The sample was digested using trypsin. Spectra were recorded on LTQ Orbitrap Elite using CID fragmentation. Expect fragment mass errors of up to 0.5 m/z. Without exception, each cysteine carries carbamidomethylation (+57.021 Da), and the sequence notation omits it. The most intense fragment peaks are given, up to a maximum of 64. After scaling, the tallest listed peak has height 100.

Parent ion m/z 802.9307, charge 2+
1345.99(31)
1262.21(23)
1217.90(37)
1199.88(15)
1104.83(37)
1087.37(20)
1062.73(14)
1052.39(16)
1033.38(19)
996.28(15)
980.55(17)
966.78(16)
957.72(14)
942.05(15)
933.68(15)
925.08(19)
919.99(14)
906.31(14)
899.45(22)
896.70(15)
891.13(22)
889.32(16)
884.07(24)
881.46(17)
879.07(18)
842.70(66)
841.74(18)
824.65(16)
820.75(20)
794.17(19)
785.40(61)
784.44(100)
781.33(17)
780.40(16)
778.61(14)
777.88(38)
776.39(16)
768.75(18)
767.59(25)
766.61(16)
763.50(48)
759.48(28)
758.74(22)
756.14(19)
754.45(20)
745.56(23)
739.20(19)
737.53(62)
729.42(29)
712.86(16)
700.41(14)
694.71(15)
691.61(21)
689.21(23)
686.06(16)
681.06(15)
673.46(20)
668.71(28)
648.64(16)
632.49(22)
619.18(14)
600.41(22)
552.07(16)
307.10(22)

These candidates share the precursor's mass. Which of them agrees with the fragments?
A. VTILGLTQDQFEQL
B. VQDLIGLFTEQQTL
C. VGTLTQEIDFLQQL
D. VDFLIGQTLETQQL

C. b and y ions matched in the spectrum: 1 for A, 2 for B, 9 for C and 2 for D.

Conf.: 99%
Assignments: 648.64 [y5], 763.50 [y6 +D], 600.41 [b6], 729.42 [b7 +E], 842.70 [b8 +I], 957.72 [b9 +D], 1104.83 [b10 +F], 1217.90 [b11 +L], 1345.99 [b12 +Q], 745.56 [y6-H2O], 824.65 [b8-H2O], 1199.88 [b11-H2O], 794.17 [precursor-H2O^2]